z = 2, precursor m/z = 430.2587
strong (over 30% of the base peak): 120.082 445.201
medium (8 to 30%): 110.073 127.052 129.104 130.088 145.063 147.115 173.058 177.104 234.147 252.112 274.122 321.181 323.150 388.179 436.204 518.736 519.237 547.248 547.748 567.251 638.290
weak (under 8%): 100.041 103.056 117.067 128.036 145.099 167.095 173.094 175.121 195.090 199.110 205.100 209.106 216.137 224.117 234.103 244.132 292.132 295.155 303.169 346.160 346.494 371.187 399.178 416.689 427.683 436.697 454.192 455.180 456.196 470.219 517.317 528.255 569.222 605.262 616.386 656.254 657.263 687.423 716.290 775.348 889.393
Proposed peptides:
1. TAAVAGTIR: probable
Mods: none
Monoisotopic mass: 858.4923 Da
Precursor mass error: +12.2 ppm
Bonds covered: 4 of 8
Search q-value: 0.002
Precursor neutral mass: 858.503 Da
Peak assignments: y1 175.121, y5 517.317, y6 616.386, y7 687.423, b2 173.094, b3 244.132, a2 145.099, a3 216.137

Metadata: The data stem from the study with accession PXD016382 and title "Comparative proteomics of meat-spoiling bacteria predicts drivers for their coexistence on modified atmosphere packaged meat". Experimental condition: material: bacterial cells; medium: meat simulation medium; time: exponential growth phase. The peptides come from proteins digested with trypsin. Instrument and fragmentation method: Q Exactive HF-X, HCD.